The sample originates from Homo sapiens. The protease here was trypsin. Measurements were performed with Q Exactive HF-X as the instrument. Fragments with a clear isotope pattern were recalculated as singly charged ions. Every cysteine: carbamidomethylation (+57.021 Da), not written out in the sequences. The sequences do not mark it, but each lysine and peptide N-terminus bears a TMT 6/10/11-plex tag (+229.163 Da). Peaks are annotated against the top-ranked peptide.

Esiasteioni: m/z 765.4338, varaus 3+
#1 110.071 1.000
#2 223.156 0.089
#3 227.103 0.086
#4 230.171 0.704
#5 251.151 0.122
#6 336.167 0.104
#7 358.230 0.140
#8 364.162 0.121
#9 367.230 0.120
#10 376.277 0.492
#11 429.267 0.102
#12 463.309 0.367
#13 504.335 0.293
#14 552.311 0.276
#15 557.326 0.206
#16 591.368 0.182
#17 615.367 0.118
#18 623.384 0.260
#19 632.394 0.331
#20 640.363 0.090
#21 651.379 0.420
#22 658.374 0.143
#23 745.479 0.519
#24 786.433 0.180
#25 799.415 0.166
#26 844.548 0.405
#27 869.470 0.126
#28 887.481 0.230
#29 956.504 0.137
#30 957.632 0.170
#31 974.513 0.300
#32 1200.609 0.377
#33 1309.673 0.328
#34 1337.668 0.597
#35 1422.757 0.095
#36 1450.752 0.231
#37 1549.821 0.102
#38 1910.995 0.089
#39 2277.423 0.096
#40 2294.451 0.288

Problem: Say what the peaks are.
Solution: 376.277 is y1, 504.335 is y2, 632.394 is y3, 745.479 is y4, 844.548 is y5, 957.632 is y6, 358.230 is b1, 429.267 is b2, 557.326 is b3, 658.374 is b4, 786.433 is b5, 887.481 is b6, 974.513 is b7, 1200.609 is b9, 1337.668 is b10, 1450.752 is b11, 1549.821 is b12, 615.367 is y3-17, 640.363 is b4-18, 869.470 is b6-18, 956.504 is b7-18, 1309.673 is a10, 1422.757 is a11, 223.156 is internal HL-28, 227.103 is internal PE, 251.151 is internal HL, 364.162 is internal PEH, 110.071 is immonium H, 230.171 is cleaved tag

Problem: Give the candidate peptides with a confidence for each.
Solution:
1. QAQTQTSPEHLVLQQK, probability 0.99